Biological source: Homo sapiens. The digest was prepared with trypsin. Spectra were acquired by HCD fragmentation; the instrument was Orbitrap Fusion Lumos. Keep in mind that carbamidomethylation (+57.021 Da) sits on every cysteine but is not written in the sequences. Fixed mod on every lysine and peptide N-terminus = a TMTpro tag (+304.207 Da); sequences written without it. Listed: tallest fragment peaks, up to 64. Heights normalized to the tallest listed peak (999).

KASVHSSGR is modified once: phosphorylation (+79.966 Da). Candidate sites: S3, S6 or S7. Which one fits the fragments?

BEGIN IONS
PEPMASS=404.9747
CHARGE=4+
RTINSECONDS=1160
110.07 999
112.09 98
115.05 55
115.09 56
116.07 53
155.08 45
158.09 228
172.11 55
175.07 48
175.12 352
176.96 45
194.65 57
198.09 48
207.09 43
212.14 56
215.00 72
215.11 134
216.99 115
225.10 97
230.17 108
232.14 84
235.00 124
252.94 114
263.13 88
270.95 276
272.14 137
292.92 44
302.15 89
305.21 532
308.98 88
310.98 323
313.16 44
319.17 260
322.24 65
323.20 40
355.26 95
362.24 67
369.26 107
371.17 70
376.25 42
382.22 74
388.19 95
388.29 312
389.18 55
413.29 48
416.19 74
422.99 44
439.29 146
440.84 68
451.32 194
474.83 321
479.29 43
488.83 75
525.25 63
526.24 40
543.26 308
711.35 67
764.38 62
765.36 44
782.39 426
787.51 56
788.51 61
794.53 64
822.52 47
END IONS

The modification sits at S3, so the peptide is KAS(+79.97)VHSSGR. S3, not S6, is consistent with y5^2 at 272.14 and y5 at 543.26. Fits S3, not S7: y5^2 at 272.14, y3 at 319.17 and y5 at 543.26.

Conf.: secure
What each peak is: 110.07 (H immonium); 112.09 (R-NH3 immonium); 158.09 (y1-NH3); 175.07 (internal SS); 175.12 (y1); 207.09 (internal HS-H2O); 215.11 (y2-NH3); 225.10 (internal HS); 232.14 (y2); 263.13 (y5-H2O^2); 272.14 (y5^2); 302.15 (y3-NH3); 305.21 (cleaved tag); 319.17 (y3); 369.26 (b1^2); 388.19 (y4-H2O); 389.18 (y4-NH3); 439.29 (b3-H3PO4^2); 488.83 (b4-H3PO4^2); 525.25 (y5-H2O); 526.24 (y5-NH3); 543.26 (y5); 711.35 (y7-H3PO4); 782.39 (y8-H3PO4)